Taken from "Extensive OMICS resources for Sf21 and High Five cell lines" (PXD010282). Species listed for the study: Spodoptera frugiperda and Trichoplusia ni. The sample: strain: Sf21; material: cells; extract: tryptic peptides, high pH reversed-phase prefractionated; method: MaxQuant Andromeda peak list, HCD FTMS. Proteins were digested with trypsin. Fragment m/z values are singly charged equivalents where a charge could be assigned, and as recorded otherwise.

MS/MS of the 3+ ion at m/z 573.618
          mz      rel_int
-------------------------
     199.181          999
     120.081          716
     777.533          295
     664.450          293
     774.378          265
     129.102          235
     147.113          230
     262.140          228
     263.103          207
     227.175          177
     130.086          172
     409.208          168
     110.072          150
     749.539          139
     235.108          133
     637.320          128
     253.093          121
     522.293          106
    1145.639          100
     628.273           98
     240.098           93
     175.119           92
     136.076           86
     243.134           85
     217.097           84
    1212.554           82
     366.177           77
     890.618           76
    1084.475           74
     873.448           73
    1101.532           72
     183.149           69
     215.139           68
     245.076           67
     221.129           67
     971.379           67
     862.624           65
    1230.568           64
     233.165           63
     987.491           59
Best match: LIFDENNVHDIFDK [50%]; alternatively IIFDENNVHDIFDK [50%]
Leucine and isoleucine cannot be told apart here.
Observed mass: 1717.832 Da
Annotated peaks (top candidate):
110.072,H immonium
120.081,F immonium
129.102,y1-H2O
130.086,y1-NH3
147.113,y1
199.181,a2
227.175,b2
235.108,int. FD-CO
245.076,int. DE
253.093,int. HD
262.140,y2
263.103,int. FD
366.177,int. HDI
409.208,y3
522.293,y4
637.320,y5
774.378,y6
873.448,y7
987.491,y8
1101.532,y9
1212.554,y10-H2O
1230.568,y10